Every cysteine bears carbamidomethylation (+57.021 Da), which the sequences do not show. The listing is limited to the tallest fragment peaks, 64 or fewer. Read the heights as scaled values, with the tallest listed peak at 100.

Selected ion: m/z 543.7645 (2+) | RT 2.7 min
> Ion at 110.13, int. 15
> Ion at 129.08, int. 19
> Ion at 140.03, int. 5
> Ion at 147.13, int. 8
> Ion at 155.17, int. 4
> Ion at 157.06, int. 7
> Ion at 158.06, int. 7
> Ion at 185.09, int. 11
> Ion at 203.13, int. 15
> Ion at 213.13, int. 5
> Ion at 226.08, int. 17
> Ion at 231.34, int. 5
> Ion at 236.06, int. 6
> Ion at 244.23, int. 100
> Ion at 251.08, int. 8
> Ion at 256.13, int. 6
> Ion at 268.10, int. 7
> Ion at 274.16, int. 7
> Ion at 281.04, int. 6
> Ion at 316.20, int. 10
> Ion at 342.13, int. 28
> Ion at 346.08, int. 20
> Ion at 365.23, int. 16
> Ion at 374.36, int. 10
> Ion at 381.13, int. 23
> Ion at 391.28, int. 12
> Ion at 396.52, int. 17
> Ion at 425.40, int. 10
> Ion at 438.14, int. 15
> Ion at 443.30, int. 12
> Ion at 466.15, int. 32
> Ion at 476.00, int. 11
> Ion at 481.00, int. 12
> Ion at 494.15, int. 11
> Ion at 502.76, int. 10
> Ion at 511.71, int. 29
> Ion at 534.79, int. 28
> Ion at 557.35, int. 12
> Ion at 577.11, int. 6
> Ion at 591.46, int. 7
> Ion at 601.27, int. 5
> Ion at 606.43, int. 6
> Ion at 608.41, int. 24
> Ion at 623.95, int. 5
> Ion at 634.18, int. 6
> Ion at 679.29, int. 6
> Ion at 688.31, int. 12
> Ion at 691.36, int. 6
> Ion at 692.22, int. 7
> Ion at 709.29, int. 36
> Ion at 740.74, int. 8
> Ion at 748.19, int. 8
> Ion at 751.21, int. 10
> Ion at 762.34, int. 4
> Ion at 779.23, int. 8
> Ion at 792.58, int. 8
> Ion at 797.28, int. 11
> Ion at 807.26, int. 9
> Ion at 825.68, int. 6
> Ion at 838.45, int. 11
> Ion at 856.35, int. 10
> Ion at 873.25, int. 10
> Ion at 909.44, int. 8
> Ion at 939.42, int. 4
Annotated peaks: y1 147.13 | y2 244.23 | y3 381.13 | y4 494.15 | y5 608.41 | y6 709.29 | y7 856.35 | y1-H2O 129.08 | y2-H2O 226.08 | y6-H2O 691.36 | y6-NH3 692.22 | y8-H2O 939.42 | b2-H2O 213.13 | b6-H2O 688.31 | a2 203.13 | precursor-H2O 2+ 534.79 | immonium H 110.13
Putative peptide: ETM[Oxidation]TNLHPK (firm)
PTMs: oxidation on M3
Calculated mass: 1085.5175 Da
Bonds covered: 7 of 8
Neutral mass: 1085.514 Da
Residues whose order the peaks leave open: E1-T2

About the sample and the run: Peptides were produced with trypsin as the protease. The data come from Orbitrap Fusion Lumos. Fragments were measured at unit resolution, so match them within 0.5 m/z.